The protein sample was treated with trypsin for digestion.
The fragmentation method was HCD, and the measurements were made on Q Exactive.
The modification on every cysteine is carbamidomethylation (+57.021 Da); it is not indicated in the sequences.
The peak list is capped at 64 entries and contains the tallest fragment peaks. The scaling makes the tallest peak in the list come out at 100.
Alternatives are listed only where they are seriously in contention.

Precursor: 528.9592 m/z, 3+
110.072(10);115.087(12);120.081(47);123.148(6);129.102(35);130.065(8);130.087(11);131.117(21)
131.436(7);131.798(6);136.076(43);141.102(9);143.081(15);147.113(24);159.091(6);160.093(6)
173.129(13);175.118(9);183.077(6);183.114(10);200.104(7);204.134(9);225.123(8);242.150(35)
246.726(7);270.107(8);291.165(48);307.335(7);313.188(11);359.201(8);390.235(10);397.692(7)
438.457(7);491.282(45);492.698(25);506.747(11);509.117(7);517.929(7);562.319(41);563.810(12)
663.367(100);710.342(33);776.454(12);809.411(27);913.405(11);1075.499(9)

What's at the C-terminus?
The residue is lysine (K).

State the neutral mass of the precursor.
A neutral mass of 1583.856 Da follows from (m/z − 1.00728) × 3.

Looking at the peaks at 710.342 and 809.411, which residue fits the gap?
The gap amounts to 99.069; the matching residue is valine (V) at residue mass 99.068.

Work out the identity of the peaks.
y1 147.11, y2 204.13, y3 291.17, y4 390.24, y5 491.28, y6 562.32, y7 663.37, y8 776.45, b2 242.15, b3 313.19, b7 710.34, b8 809.41, y1-H2O 129.10, y1-NH3 130.09, y12-H2O^2 563.81, b2-NH3 225.12, int QA 200.10, int GPD 270.11

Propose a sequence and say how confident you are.
LQAQGPDVLTATVSGK - very high, 99%

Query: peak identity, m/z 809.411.
It is b8 at m/z 809.411: the first 8 residues (LQAQGPDV), charge 1+.

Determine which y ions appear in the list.
y1, y2, y3, y4, y5, y6, y7 and y8.

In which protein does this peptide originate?
Inter-alpha-trypsin inhibitor heavy chain 4 (ITIH4, F7GAG4), residues 497 to 512; the same sequence is also encoded elsewhere (other genes: 1).